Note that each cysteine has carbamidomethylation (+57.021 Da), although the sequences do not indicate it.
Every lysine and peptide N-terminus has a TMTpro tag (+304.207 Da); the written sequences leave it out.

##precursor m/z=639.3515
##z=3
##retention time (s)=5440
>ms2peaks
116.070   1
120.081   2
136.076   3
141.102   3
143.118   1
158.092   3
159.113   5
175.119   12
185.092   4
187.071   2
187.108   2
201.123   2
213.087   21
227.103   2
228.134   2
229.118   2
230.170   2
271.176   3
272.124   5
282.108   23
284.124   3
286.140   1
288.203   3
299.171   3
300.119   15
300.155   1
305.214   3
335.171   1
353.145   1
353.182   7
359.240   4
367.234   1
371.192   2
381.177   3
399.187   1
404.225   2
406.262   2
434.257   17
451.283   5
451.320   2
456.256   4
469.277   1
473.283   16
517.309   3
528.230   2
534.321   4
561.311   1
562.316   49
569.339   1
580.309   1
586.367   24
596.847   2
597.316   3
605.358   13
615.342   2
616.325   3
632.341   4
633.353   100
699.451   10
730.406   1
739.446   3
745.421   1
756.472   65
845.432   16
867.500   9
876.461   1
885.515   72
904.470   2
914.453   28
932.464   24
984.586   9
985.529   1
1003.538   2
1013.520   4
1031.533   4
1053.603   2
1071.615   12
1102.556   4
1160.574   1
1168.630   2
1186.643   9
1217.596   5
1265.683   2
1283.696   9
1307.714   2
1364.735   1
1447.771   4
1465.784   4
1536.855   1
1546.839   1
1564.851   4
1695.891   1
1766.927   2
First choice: EQAPDSVEGLLNALR [99%]
PTMs: only the fixed ones
Intensity explained: 88%
Backbone bonds with an ion: 14 of 14
Source protein: CYFIP related Rac1 interactor A (Cyria, A6HAQ2)
Organism: Rattus norvegicus
Peak identities: 158.092: y1-17; 159.113: internal SV-28; 175.119: y1; 185.092: internal PD-28; 187.071: internal EG; 187.108: internal SV; 201.123: internal VE-28; 213.087: internal PD; 228.134: internal LN; 229.118: internal VE; 271.176: y2-17; 282.108: internal PDS-18; 284.124: internal APD; 286.140: internal VEG; 288.203: y2; 299.171: internal LNA; 300.119: internal PDS; 300.155: internal EGL; 305.214: tag ion; 359.240: y3; 399.187: internal PDSV; 406.262: a1; 434.257: b1; 456.256: y4-17; 473.283: y4; 528.230: internal PDSVE; 534.321: a2; 562.316: b2; 569.339: y5-17; 586.367: y5; 605.358: a3; 615.342: b3-18; 616.325: b3-17; 633.353: b3; 699.451: y6; 730.406: b4; 739.446: y7-17; 756.472: y7; 845.432: b5; 867.500: y8-18; 885.515: y8; 904.470: a6; 914.453: b6-18; 932.464: b6; 984.586: y9; 1003.538: a7; 1013.520: b7-18; 1031.533: b7; 1053.603: y10-18; 1071.615: y10; 1160.574: b8; 1168.630: y11-18; 1186.643: y11; 1217.596: b9; 1265.683: y12-18; 1283.696: y12

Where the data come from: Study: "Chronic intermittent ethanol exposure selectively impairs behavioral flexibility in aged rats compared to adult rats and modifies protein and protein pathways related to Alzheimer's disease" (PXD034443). The sample is from Rattus norvegicus. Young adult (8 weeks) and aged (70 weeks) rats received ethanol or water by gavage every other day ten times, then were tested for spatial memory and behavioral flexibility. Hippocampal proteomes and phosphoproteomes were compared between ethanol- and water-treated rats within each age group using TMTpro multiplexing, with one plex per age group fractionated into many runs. Recorded for this sample: material: hippocampus; time: young adult (8 weeks old at start); tmt mix: ethanol gavage and water gavage rats; fraction: 23. The digestion used trypsin. What were the spectra measured on? Q Exactive HF.